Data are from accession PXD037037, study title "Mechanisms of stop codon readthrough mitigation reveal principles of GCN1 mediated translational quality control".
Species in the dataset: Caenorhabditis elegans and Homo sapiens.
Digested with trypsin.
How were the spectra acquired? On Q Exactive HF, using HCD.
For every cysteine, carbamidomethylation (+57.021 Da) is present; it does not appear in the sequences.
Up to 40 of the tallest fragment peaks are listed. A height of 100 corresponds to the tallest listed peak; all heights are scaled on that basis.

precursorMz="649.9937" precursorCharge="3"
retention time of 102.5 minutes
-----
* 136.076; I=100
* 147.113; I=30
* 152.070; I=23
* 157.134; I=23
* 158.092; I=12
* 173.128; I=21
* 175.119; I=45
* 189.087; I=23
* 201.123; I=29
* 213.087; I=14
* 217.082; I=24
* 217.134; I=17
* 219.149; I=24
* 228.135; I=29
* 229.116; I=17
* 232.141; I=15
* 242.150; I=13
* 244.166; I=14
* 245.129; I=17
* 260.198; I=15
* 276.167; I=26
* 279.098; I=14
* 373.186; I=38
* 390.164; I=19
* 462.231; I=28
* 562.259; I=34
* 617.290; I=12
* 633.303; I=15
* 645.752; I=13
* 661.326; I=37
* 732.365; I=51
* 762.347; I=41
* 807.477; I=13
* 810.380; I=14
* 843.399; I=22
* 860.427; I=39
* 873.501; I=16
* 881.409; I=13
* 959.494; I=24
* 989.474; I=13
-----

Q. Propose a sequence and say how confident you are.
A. PFQPYEVQVQAVNSEGR
Est. probability: 0.99
Alternative assignments: none

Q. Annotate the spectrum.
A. 136.076 -> imm. Y; 158.092 -> y1-NH3; 175.119 -> y1; 189.087 -> int SE-CO; 217.082 -> int SE; 217.134 -> a2; 228.135 -> int VQ; 232.141 -> y2; 245.129 -> b2; 373.186 -> b3; 390.164 -> int PYE; 562.259 -> y5; 617.290 -> int PYEVQ; 633.303 -> b5; 661.326 -> y6; 732.365 -> y7; 762.347 -> b6; 843.399 -> b7-H2O; 860.427 -> y8; 959.494 -> y9; 989.474 -> b8

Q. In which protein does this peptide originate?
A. Neuroglian (sax-7, Q53U87, Caenorhabditis elegans), residues 829 to 845.